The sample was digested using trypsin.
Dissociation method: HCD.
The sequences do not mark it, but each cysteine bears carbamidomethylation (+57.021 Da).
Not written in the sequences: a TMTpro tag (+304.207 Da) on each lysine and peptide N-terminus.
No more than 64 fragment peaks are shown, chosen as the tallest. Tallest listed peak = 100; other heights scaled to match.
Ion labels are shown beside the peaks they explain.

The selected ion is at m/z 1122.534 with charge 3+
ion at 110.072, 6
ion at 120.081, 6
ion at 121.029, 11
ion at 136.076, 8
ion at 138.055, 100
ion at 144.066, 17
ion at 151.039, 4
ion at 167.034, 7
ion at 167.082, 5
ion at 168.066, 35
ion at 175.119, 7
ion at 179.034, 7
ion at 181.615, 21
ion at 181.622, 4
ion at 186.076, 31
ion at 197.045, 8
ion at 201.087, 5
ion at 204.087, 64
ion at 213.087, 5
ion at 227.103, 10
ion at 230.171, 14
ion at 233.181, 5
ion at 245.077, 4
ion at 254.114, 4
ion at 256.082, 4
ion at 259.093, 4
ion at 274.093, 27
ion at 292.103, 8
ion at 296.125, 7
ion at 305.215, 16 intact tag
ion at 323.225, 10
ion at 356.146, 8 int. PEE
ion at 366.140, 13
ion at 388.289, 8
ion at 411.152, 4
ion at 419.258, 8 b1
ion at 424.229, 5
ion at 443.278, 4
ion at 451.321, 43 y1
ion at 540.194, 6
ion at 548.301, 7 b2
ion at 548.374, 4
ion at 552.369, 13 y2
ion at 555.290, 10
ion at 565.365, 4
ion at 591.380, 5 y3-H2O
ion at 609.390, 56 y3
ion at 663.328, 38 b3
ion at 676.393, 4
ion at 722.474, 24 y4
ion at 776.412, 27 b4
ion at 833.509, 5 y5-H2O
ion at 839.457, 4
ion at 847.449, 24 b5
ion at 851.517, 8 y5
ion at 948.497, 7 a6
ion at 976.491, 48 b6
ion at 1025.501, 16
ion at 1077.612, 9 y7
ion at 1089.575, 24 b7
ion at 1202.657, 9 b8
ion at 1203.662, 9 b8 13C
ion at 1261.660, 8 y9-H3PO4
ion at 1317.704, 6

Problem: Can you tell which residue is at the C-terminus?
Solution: Lysine [K].

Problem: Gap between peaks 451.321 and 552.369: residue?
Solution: Here the gap is 101.048, a match for threonine (T) with its residue mass of 101.048.

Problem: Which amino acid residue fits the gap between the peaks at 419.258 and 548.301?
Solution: The residue matching the gap of 129.043 is glutamate (E), residue mass 129.043.

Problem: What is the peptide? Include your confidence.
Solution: NEDLAELLNGM(ox)DEELDS(ph)PEELGTK
Posterior probability: 99%

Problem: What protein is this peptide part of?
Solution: Ankyrin-3 (Ank3, G5E8K5), residues 1098 to 1121.

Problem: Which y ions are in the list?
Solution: y1, y2, y3, y4, y5 and y7.